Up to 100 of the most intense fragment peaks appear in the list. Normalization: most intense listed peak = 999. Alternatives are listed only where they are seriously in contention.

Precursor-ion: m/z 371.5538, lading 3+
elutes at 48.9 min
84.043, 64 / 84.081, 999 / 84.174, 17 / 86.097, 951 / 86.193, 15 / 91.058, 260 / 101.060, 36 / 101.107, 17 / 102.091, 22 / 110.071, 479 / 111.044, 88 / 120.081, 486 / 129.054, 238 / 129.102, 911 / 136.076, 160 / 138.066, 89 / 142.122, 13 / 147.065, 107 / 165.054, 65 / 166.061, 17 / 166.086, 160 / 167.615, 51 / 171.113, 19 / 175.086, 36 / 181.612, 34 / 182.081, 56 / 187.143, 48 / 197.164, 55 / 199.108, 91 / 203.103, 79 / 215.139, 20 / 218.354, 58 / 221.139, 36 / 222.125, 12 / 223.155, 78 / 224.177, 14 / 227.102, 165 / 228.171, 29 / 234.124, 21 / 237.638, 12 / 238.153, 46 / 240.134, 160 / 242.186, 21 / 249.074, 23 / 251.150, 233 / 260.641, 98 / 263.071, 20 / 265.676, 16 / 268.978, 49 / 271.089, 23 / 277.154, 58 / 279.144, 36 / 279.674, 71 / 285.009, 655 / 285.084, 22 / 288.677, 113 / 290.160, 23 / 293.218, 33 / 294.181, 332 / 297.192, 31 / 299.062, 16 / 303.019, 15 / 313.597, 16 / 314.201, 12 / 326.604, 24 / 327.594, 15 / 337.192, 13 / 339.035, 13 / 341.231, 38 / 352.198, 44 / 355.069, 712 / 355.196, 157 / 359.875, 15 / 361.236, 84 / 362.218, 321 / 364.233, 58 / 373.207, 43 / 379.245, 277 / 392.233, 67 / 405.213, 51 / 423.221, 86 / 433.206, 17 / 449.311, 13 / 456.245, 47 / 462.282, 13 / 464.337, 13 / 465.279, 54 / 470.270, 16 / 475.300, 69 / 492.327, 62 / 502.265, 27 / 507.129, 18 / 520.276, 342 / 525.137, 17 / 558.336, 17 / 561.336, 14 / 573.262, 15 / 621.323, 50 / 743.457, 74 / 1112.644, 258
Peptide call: KLHITPEKF (99%)
Share of listed intensity explained: 52%
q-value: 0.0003
Organism: Homo sapiens
Observed mass: 1111.640 Da
Assigned peaks: 84.081 K-17 immonium, 86.097 L/I immonium, 120.081 F immonium, 110.071 H immonium, 520.276 y(4), 294.181 y(2), 362.218 b(3)-17, 379.245 b(3), 1112.644 precursor, 166.086 y(1), 355.196 internal PEK, 288.677 b(5)-17^2+, 260.641 y(4)^2+, 423.221 y(3), 361.236 b(3)-18, 475.300 b(4)-17, 84.043 E-18 immonium, 492.327 b(4), 277.154 y(2)-17, 364.233 internal LHI, 465.279 b(8)-18^2+, 405.213 y(3)-18, 621.323 y(5), 456.245 internal TPEK, 238.153 b(4)-17^2+, 352.198 internal HIT, 181.612 b(3)-17^2+, 297.192 b(5)^2+, 502.265 y(4)-18, 242.186 b(2), 101.107 a(1), 224.177 b(2)-18, 464.337 a(4)

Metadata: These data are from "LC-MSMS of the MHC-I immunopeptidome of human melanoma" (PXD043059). Species of origin: Homo sapiens. Conditions of this sample: extract: MHC class I immunoprecipitated peptides. The peptides under study were measured in the absence of a protease digestion step. What were the spectra measured on? orbitrap.